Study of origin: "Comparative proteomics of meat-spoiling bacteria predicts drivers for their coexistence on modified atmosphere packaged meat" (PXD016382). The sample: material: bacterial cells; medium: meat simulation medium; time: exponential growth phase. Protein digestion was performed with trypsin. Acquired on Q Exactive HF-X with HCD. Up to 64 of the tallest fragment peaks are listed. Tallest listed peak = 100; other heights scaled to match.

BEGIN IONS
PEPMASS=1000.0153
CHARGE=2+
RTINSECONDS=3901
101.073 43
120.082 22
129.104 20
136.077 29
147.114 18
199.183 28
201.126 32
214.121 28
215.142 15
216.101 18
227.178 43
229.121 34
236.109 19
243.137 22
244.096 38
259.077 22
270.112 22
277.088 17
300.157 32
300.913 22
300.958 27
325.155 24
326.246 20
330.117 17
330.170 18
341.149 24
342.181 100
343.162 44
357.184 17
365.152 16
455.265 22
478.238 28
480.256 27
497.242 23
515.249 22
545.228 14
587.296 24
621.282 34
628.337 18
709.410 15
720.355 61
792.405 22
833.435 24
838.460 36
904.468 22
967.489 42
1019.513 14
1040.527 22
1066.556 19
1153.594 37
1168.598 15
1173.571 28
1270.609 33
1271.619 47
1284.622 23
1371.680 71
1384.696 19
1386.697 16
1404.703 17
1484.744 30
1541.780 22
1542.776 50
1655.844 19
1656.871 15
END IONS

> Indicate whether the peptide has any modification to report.
No reportable modification.

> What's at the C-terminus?
Arginine (R).

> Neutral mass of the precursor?
1998.016 Da, which is the difference m/z − 1.00728 multiplied by 2.

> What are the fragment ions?
y4 at 480.256, y8 at 838.460, y9 at 967.489, y10 at 1066.556, y11 at 1153.594, y12 at 1284.622, y13 at 1371.680, y14 at 1484.744, b2 at 229.121, b3 at 300.157, b5 at 515.249, b6 at 628.337, b5-H2O at 497.242, a2 at 201.126, imm. Q at 101.073, imm. F at 120.082

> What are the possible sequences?
#1 DIASQISMSVEGTTVAFSR (good, 90%)

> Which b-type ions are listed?
b2, b3, b5 and b6.